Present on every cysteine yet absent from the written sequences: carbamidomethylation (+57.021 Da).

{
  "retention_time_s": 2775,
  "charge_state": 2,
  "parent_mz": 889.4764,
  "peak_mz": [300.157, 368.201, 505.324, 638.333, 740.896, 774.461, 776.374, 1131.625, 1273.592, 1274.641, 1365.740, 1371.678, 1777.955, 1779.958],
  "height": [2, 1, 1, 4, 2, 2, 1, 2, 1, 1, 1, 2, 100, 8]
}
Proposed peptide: ADLLYAEIDRNPLFK
Probability correct: 0.90
Modified residues: none; Calculated monoisotopic mass: 1776.9410 Da; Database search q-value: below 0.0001; Source protein: Phosphoserine aminotransferase (serC, A5FH28); Location: 268-282; Protein's organism: Flavobacterium johnsoniae; Neutral mass: 1776.938 Da; Residues the ladder does not order: A1-L3, Y5-A6, I8-D9, R10-N11, L13-K15
Peak labels: 300.157 = b3, 774.461 = y6, 776.374 = b7, 1131.625 = y9, 1274.641 = b11, 1365.740 = y11, 1371.678 = b12, 1777.955 = prec

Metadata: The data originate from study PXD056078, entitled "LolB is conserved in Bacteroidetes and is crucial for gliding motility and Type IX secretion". The specimen is from Flavobacterium johnsoniae. Proteins were subjected to digestion with trypsin. Instrument of acquisition: timsTOF Pro.